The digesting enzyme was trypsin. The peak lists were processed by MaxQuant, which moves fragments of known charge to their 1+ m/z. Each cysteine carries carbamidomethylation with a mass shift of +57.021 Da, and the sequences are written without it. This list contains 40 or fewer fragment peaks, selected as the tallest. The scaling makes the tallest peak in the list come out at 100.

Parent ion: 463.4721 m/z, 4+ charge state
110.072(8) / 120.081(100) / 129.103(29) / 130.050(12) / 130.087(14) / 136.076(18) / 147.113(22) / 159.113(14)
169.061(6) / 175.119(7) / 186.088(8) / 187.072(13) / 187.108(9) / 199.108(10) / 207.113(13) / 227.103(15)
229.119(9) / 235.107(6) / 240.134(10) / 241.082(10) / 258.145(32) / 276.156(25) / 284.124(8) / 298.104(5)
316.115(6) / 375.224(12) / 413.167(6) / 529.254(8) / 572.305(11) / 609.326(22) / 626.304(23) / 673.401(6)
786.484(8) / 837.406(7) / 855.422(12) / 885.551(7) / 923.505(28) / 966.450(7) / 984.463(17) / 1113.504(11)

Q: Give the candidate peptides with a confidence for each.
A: KKEGEPEGEEEFSVEK (confidence 99%)

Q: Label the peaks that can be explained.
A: y1 (147.11), y2 (276.16), y3 (375.22), y5 (609.33), b2^2 (129.10), b5 (572.31), b8 (855.42), b9 (984.46), b10 (1113.50), y1-NH3 (130.09), y2-H2O (258.15), b8-H2O (837.41), b9-H2O (966.45), int(SV-CO) (159.11), int(EG-H2O) (169.06), int(EG) (187.07), int(SV) (187.11), int(EP-CO) (199.11), int(FS-CO) (207.11), int(EP) (227.10), int(VE) (229.12), int(FS) (235.11), int(GEP) (284.12), int(EGE-H2O) (298.10), int(EGE) (316.12), int(EGEP) (413.17), imm(F) (120.08)

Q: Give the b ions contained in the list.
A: b2, b5, b8, b9 and b10.